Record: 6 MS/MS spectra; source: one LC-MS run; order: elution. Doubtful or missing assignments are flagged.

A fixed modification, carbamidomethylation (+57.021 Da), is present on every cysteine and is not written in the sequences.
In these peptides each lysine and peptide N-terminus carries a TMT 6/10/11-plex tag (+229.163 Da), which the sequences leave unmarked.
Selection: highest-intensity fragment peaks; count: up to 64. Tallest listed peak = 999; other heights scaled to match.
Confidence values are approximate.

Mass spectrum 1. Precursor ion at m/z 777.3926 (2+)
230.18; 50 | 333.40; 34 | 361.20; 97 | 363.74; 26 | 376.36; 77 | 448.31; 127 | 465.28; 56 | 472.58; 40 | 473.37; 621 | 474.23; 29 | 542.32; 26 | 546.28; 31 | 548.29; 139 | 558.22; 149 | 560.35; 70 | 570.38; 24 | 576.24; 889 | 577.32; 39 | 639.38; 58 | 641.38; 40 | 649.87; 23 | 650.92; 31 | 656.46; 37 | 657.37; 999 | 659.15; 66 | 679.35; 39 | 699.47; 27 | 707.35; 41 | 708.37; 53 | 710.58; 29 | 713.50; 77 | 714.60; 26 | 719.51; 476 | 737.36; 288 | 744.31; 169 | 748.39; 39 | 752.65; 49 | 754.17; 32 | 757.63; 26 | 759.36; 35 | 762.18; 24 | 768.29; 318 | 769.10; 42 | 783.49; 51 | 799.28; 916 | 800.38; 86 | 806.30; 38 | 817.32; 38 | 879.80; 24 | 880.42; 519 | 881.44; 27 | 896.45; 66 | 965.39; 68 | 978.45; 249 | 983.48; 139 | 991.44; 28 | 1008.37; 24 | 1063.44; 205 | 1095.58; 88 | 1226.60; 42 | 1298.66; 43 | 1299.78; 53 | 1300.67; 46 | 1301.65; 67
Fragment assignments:
376.36,y1
473.37,y2
560.35,y3
657.37,y4
978.45,y7
361.20,b1
448.31,b2
576.24,b3
542.32,y3-18
639.38,y4-18
806.30,y5-18
363.74,y5-98^2+
783.49,y6-98
880.42,y7-98
1095.58,y9-98
558.22,b3-18
656.46,b4-17
799.28,b6-98
896.45,b7-98
983.48,b8-98
1063.44,b8-18
548.29,a3
768.29,parent-18^2+
474.23,y2 isotope
577.32,b3 isotope
800.38,b6-98 isotope
Call: MSQPGS[Phospho]PSPK
P(correct): 65%
Competing matches: MSQPGSPS[Phospho]PK (30%)

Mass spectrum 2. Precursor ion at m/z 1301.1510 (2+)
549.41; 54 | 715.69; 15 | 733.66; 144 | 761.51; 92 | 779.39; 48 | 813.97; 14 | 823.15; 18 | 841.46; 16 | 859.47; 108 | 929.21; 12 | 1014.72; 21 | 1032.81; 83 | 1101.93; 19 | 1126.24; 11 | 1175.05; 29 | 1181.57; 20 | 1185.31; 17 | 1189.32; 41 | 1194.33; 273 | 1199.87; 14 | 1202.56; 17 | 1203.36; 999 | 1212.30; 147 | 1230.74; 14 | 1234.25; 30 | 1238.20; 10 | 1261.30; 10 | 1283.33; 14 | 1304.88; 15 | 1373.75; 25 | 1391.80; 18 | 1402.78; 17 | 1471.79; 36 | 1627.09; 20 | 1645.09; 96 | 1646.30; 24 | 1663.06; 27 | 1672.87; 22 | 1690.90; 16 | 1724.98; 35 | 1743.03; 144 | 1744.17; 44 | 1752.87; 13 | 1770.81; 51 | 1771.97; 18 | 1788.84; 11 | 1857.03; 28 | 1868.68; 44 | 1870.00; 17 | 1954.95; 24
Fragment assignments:
733.66,y2
1032.81,y5
1743.03,y9
1954.95,y11
859.47,b5
1402.78,b8
1868.68,b12
1014.72,y5-18
1181.57,y6-18
1230.74,y7-98
1645.09,y9-98
1724.98,y9-18
1857.03,y11-98
549.41,b3-98
761.51,b5-98
1304.88,b8-98
1471.79,b9-98
1770.81,b12-98
1744.17,y9 isotope
1771.97,b12-98 isotope
Call: SYS[Phospho]PDGKES[Phospho]PSDKK
P(correct): 80%
Competing matches: S[Phospho]YSPDGKES[Phospho]PSDKK (10%); SYS[Phospho]PDGKESPS[Phospho]DKK (10%)

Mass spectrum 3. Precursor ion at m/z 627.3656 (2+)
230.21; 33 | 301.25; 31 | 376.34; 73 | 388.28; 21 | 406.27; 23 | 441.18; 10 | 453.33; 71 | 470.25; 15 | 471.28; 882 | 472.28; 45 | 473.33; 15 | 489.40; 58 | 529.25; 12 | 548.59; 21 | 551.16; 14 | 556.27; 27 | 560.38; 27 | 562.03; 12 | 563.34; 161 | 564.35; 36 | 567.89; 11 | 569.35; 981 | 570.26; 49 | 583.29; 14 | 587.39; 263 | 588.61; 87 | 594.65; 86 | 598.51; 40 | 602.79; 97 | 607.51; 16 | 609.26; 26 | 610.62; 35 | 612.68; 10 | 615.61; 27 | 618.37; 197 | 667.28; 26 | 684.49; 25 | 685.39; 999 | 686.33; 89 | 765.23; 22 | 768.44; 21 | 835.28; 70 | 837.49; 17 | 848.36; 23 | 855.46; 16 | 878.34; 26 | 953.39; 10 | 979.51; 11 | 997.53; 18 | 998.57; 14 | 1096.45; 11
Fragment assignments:
376.34,y1
489.40,y2
685.39,y4
301.25,b1
388.28,b2
569.35,b3
765.23,b5
878.34,b6
768.44,y5-98
471.28,b3-98
667.28,b5-98
618.37,parent-18^2+
570.26,b3 isotope
686.33,y4 isotope
Call: AST[Phospho]PVLK
P(correct): 95%
Explained intensity: 71%

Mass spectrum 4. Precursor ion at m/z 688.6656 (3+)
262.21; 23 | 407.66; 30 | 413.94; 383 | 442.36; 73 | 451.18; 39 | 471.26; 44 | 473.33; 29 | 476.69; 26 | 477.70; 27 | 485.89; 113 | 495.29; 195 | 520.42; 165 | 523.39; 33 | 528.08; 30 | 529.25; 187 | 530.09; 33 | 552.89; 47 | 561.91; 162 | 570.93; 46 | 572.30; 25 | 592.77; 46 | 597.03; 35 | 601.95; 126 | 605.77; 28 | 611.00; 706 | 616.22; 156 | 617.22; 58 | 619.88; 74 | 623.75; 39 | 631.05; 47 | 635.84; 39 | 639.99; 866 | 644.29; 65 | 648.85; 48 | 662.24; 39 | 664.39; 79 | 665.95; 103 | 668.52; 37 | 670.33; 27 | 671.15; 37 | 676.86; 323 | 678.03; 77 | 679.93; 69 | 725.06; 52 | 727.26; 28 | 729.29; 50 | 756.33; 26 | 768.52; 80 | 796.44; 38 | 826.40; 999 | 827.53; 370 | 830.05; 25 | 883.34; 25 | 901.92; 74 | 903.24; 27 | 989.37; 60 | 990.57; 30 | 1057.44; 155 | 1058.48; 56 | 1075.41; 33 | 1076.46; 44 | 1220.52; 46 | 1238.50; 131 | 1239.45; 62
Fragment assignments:
262.21,y2
529.25,y5
616.22,y6
729.29,y7
826.40,y8
413.94,y8^2+
989.37,y9
495.29,y9^2+
1076.46,y10
670.33,b4
727.26,b5
1075.41,b9
1238.50,b10
901.92,b16^2+
473.33,b3-98
572.30,b4-98
883.34,b7-18
1057.44,b9-18
611.00,b10-18^2+
530.09,y5 isotope
617.22,y6 isotope
827.53,y8 isotope
990.57,y9 isotope
1058.48,b9-18 isotope
1239.45,b10 isotope
Call: SS[Phospho]SVGSSSSYPISPAVSR
P(correct): 45%
Competing matches: SSS[Phospho]VGSSSSYPISPAVSR (30%); S[Phospho]SSVGSSSSYPISPAVSR (20%)

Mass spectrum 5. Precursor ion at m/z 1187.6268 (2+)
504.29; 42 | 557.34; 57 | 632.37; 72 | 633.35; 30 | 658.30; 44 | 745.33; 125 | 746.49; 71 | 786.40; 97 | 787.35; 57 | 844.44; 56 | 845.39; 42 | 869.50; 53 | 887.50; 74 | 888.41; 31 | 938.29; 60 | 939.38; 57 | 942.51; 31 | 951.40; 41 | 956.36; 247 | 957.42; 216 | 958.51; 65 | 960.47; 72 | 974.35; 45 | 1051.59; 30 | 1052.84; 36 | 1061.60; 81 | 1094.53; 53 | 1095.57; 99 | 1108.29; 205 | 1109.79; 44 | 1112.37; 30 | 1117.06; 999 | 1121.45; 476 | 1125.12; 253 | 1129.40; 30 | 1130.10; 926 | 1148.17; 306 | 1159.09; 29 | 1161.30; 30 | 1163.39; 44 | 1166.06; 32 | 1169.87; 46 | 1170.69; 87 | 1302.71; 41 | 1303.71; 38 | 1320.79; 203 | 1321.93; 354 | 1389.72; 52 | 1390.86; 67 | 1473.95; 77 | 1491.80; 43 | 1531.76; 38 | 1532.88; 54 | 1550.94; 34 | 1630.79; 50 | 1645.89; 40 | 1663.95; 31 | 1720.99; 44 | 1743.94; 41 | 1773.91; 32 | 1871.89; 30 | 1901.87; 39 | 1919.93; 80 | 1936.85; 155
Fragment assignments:
504.29,y2
632.37,y3
745.33,y4
844.44,y5
1094.53,y7
1320.79,y9
557.34,b3
658.30,b4
786.40,b5
887.50,b6
1302.71,y9-18
1389.72,y10-98
869.50,b6-18
956.36,b7-98
1531.76,b12-98
633.35,y3 isotope
746.49,y4 isotope
787.35,b5 isotope
888.41,b6 isotope
Call: QAQTQTS[Phospho]PEHLVLQQK
P(correct): 98%
Explained intensity: 20%

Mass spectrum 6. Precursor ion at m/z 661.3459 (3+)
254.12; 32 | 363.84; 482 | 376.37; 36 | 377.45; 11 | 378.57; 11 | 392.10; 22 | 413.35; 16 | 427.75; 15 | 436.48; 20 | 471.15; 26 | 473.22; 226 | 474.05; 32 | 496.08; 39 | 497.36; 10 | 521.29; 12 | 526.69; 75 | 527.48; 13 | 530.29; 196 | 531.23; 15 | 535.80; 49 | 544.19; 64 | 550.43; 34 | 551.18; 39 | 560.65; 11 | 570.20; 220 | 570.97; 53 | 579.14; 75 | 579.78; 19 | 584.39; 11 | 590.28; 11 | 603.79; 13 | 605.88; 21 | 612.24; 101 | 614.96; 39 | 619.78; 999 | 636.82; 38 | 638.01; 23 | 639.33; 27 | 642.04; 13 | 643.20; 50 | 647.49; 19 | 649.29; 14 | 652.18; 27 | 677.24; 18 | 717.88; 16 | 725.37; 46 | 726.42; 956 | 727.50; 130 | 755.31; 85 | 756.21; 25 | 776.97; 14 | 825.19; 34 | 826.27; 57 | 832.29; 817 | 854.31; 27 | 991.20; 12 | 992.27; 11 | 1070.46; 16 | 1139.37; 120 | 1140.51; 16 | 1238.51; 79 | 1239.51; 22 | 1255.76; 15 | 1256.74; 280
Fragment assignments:
376.37,y1
473.22,y2
530.29,y3
726.42,y5
363.84,y5^2+
854.31,b6
471.15,b7^2+
1070.46,b8
535.80,b8^2+
579.14,b9^2+
1256.74,b10
643.20,b5-98
526.69,b8-18^2+
1139.37,b9-18
570.20,b9-18^2+
1238.51,b10-18
619.78,b10-18^2+
612.24,y4-17 or y10-18^2+
755.31,b13^2+ or b14-98^2+
377.45,y1 isotope
474.05,y2 isotope
531.23,y3 isotope
727.50,y5 isotope
1140.51,b9-18 isotope
1239.51,b10-18 isotope
Call: SAADS[Phospho]ISESVPVGPK
P(correct): 80%
Competing matches: S[Phospho]AADSISESVPVGPK (15%)

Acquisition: This sample is of Homo sapiens origin. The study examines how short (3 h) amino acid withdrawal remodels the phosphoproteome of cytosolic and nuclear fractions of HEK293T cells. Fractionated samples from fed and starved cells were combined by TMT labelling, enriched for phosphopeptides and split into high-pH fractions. Conditions of this sample: strain: HEK293T; material: cells; extract: phosphopeptide enrichment (Fe-NTA); fraction: 5. The digest was prepared with trypsin. MS2 spectra: CID, acquired on Orbitrap Fusion Lumos. The fragment scans are low resolution (about ±0.5 m/z).